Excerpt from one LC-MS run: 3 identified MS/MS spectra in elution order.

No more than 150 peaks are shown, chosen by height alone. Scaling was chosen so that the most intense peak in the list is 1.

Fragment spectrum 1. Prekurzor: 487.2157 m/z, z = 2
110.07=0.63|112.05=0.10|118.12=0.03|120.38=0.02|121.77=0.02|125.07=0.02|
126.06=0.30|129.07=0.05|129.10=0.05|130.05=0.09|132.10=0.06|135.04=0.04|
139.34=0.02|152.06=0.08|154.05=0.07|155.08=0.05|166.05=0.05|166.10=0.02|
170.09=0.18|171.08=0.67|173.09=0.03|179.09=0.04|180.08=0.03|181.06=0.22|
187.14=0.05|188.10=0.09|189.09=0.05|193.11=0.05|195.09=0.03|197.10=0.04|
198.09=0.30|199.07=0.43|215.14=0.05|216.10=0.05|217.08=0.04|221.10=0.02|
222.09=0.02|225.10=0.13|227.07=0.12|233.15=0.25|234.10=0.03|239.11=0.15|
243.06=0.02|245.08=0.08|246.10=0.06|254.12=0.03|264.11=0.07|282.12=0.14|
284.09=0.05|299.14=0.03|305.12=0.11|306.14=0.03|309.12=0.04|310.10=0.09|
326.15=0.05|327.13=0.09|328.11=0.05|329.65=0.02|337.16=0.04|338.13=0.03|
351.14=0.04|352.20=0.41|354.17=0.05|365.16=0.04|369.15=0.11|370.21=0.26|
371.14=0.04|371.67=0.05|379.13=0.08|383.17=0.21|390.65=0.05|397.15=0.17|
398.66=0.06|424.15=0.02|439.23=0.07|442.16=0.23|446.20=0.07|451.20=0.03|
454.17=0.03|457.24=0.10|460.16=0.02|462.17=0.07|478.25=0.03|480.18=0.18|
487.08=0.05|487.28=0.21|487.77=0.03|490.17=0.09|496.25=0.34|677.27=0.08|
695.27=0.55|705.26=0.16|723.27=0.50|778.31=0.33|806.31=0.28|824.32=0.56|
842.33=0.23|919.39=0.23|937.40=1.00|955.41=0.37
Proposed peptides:
#1 QSEDGSHTL (prob. 99%)
PTMs: none | Molecular formula: C38H60N12O18 | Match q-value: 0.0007 | Protein match: HLA class I histocompatibility antigen, C alpha chain (HLA-C, P10321)
Assignments: 132.10 y1 +L | 233.15 y2 +T | 370.21 y3 +H | 457.24 y4 +S | 216.10 b2 +QS | 460.16 b4 +ED | 371.14 b7^2 +GSH | 842.33 b8 +T | 215.14 y2-H2O | 352.20 y3-H2O | 439.23 y4-H2O | 496.25 y5-H2O | 306.14 y6-H2O^2 | 198.09 b2-H2O | 199.07 b2-NH3 | 327.13 b3-H2O | 328.11 b3-NH3 | 442.16 b4-H2O | 723.27 b7-H2O | 824.32 b8-H2O | 188.10 a2 | 326.15 int SHT | 383.17 int GSHT | 397.15 int DGSH | 110.07 H immonium

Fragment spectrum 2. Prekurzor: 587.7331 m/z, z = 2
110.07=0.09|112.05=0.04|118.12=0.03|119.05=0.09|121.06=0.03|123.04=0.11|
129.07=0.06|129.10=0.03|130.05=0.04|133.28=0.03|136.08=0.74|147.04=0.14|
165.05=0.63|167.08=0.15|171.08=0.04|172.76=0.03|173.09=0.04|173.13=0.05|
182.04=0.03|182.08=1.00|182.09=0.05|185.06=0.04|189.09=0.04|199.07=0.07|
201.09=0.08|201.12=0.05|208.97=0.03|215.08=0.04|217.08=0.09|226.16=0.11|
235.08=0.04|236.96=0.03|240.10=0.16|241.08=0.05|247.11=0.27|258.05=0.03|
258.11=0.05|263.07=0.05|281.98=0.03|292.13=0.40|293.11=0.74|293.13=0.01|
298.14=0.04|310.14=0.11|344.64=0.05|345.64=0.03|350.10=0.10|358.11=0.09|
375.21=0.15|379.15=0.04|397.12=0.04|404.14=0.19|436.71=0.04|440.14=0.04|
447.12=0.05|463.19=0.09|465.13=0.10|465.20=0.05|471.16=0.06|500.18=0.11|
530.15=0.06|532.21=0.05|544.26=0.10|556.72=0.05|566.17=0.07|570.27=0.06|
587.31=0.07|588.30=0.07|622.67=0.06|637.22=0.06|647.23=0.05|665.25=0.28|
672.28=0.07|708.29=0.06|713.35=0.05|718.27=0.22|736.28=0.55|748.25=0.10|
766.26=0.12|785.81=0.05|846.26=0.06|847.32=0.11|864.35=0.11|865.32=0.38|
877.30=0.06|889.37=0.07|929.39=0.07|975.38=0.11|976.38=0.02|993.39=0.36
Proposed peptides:
#1 VTDM[+15.9949]SDAEQY (prob. 99%)
PTMs: oxidation on M4 | Molecular formula: C47H71N11O22S | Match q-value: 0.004 | Protein match: Histone acetyltransferase type B catalytic subunit (HAT1, O14929)
Assignments: 182.08 y1 +Y | 310.14 y2 +Q | 201.12 b2 +VT | 463.19 b4 +DM[+15.9949] | 665.25 b6 +SD | 736.28 b7 +A | 865.32 b8 +E | 993.39 b9 +Q | 292.13 y2-H2O | 293.11 y2-NH3 | 298.14 b3-H2O | 532.21 b5-H2O | 647.23 b6-H2O | 672.28 b7-CH4SO | 718.27 b7-H2O | 847.32 b8-H2O | 929.39 b9-CH4SO | 975.38 b9-H2O | 173.13 a2 | 708.29 a7 | 173.09 int AE-CO | 189.09 int TD-CO | 199.07 int TD-H2O | 201.09 int AE | 217.08 int TD | 235.08 int M[+15.9949]S | 240.10 int EQ-H2O | 258.11 int EQ | 263.07 int DM[+15.9949] | 350.10 int DM[+15.9949]S | 465.13 int DM[+15.9949]SD | 136.08 Y immonium | 293.13 y2-H2O iso1 | 976.38 b9-H2O iso1

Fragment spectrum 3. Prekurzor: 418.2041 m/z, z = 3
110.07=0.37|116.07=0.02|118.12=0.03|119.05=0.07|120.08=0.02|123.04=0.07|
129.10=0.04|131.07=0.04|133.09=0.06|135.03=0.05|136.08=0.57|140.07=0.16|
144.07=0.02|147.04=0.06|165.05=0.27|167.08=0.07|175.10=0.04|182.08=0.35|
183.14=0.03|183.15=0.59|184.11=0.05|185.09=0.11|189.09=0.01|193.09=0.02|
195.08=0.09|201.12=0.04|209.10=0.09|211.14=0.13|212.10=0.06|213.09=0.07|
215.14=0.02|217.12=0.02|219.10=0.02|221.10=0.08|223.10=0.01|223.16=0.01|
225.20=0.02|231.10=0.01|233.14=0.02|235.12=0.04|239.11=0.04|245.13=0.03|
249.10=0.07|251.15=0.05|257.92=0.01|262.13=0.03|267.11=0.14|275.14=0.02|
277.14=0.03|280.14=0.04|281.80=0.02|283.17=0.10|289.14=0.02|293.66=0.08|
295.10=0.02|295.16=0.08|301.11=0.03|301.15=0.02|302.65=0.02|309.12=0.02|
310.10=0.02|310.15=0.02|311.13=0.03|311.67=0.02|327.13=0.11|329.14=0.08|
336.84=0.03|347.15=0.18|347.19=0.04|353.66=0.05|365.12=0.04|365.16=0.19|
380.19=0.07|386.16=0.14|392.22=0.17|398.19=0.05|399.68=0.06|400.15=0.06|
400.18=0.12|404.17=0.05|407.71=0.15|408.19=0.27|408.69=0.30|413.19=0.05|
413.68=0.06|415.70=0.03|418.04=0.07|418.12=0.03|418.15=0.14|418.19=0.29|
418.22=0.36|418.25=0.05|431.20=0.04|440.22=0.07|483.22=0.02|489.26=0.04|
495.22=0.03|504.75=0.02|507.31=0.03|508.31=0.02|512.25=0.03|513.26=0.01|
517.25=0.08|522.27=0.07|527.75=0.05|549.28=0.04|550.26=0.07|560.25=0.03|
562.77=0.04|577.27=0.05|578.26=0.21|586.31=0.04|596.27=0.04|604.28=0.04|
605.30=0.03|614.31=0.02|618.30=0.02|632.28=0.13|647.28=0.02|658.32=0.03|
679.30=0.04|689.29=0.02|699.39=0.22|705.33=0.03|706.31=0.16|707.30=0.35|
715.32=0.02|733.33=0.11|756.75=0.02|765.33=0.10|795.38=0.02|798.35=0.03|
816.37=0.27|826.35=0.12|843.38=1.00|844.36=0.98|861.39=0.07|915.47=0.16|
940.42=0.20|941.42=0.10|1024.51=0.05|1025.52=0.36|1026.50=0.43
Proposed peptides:
#1 QTDLHEHPLY (prob. 99%)
PTMs: none | Molecular formula: C56H81N15O18 | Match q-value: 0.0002
Assignments: 182.08 y1 +Y | 295.16 y2 +L | 392.22 y3 +P | 658.32 y5 +EH | 795.38 y6 +H | 398.19 y6^2 | 512.25 y8^2 +DL | 562.77 y9^2 +T | 861.39 b7 | 431.20 b7^2 | 212.10 b2-H2O | 213.09 b2-NH3 | 327.13 b3-H2O | 440.22 b4-H2O | 577.27 b5-H2O | 578.26 b5-NH3 | 289.14 b5-H2O^2 | 706.31 b6-H2O | 707.30 b6-NH3 | 353.66 b6-H2O^2 | 843.38 b7-H2O | 844.36 b7-NH3 | 940.42 b8-H2O | 527.75 b9-NH3^2 | 183.15 int PL-CO | 211.14 int PL | 223.16 int LH-CO | 235.12 int HP | 239.11 int HE-CO | 249.10 int HE-H2O | 251.15 int LH | 267.11 int HE | 380.19 int LHE | 386.16 int HEH-H2O | 404.17 int HEH | 495.22 int DLHE | 517.25 int LHEH | 110.07 H immonium | 136.08 Y immonium | 941.42 b8-H2O iso1

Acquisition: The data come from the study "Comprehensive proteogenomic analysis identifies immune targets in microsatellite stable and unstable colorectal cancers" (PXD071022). Organism: Homo sapiens. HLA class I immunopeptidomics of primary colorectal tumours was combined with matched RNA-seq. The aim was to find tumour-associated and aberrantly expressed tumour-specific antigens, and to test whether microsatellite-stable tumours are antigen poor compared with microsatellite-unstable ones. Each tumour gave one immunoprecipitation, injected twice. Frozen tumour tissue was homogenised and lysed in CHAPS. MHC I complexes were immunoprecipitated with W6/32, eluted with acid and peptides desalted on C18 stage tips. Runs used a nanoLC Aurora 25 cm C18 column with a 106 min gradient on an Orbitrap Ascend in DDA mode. Sample conditions: material: primary tumor tissue (rectum); clinical group: rectum adenocarcinoma; extract: HLA class I peptides (W6/32 immunoprecipitation). Was there a digestion step? No, the peptides were measured without protease treatment. Which instrument? Orbitrap Ascend.